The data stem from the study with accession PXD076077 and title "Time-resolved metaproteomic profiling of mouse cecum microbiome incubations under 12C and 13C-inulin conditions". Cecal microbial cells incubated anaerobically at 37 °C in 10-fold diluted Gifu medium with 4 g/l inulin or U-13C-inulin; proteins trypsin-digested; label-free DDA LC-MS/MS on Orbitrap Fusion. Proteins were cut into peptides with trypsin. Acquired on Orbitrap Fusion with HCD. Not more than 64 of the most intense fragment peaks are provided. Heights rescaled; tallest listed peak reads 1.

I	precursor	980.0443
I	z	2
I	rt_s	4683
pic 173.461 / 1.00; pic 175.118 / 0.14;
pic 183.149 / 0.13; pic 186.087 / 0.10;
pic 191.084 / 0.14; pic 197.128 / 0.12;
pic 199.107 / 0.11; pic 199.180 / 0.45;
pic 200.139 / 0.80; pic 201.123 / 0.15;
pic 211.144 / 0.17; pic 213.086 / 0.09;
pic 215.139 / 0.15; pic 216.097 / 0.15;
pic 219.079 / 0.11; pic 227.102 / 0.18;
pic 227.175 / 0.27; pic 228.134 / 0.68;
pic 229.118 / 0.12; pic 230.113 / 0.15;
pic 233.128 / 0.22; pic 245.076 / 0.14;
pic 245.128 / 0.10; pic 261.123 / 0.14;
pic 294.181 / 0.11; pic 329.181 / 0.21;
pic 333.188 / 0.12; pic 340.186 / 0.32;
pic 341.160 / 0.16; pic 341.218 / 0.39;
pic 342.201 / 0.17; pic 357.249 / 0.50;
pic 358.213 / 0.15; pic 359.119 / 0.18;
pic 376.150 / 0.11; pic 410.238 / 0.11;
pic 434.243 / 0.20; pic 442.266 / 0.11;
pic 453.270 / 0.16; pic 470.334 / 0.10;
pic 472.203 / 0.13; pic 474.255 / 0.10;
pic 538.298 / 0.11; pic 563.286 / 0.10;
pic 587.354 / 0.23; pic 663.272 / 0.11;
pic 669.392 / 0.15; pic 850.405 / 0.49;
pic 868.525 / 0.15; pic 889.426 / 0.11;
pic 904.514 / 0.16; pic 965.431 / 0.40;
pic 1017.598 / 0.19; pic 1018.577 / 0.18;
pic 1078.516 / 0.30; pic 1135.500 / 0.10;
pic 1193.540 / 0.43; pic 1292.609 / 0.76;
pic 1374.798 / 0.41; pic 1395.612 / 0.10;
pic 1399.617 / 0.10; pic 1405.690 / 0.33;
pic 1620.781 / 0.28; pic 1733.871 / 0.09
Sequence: LLDDQPFLIETGFIPIK, probability 0.90
Molecular formula: C94H147N19O26
Monoisotopic mass: 1958.0765 Da
Precursor error: -1.2 ppm
Explained intensity: 16%
Backbone bonds with an ion: 7 of 16
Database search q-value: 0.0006
What each peak is: a2 (199.18), b2 (227.18), b3 (342.20), y3 (357.25), y4 (470.33), y8 (904.51), y9 (1017.60), y12 (1374.80)